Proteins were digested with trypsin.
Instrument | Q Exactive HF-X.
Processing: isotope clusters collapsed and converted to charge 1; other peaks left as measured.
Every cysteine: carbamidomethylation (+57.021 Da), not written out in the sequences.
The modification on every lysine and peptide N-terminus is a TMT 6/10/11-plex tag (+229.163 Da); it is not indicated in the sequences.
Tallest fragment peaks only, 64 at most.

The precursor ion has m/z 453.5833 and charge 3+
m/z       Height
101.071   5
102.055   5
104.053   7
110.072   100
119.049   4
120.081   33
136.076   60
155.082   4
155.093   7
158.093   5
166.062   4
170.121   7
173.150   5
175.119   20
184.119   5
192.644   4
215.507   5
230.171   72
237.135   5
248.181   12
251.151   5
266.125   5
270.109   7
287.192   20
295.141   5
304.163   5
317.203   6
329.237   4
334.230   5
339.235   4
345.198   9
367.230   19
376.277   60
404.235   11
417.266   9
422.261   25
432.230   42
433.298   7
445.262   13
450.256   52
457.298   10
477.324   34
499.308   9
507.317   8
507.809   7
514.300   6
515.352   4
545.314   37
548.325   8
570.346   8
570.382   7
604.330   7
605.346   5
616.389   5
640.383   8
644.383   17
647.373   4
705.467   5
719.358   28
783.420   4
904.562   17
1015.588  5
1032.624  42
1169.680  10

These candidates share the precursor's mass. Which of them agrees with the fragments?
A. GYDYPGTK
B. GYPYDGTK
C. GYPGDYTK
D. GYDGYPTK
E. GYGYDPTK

Choice C, GYPGDYTK.

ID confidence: 99%
Marked peaks: Y immonium = 136.08, whole tag = 230.17, int PGD = 270.11, b1+ = 287.19, y1+ = 376.28, a2+ = 422.26, b2+ = 450.26, y2+ = 477.32, b4+ = 604.33, y3+ = 640.38, b5+ = 719.36